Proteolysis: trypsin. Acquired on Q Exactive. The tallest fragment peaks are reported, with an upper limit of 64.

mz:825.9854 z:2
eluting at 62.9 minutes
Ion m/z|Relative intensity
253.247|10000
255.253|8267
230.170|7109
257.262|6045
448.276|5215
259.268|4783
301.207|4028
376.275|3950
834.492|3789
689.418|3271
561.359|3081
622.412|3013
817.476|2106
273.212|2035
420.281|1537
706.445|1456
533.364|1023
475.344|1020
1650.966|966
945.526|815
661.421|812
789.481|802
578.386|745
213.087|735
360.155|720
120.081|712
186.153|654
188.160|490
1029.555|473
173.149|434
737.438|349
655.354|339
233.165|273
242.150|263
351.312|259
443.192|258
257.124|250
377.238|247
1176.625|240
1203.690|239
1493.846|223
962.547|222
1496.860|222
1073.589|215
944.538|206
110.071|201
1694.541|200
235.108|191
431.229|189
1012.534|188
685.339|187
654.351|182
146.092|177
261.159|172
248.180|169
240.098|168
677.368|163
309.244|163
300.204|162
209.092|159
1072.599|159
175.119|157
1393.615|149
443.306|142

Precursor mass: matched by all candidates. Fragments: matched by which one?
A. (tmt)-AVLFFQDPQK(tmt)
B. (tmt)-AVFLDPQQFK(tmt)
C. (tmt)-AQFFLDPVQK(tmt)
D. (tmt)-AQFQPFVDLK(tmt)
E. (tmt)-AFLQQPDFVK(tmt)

E, sequence (tmt)-AFLQQPDFVK(tmt). Matched b and y ions per candidate: 2 for A, 2 for B, 2 for C, 2 for D and 14 for E.

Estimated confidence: 99%
Marked peaks:
- y1, 376.275
- y2, 475.344
- y3, 622.412
- y4, 737.438
- y5, 834.492
- y6, 962.547
- y8, 1203.690
- b1, 301.207
- b2, 448.276
- b3, 561.359
- b4, 689.418
- b5, 817.476
- b7, 1029.555
- b8, 1176.625
- y6-H2O, 944.538
- y6-NH3, 945.526
- y7-H2O, 1072.599
- y7-NH3, 1073.589
- b7-NH3, 1012.534
- a1, 273.212
- a2, 420.281
- a3, 533.364
- a4, 661.421
- a5, 789.481
- precursor, 1650.966
- int PD, 213.087
- int FL-CO, 233.165
- int LQ, 242.150
- int QQ, 257.124
- int FL, 261.159
- int PDF, 360.155
- imm F, 120.081
- cleaved tag, 230.170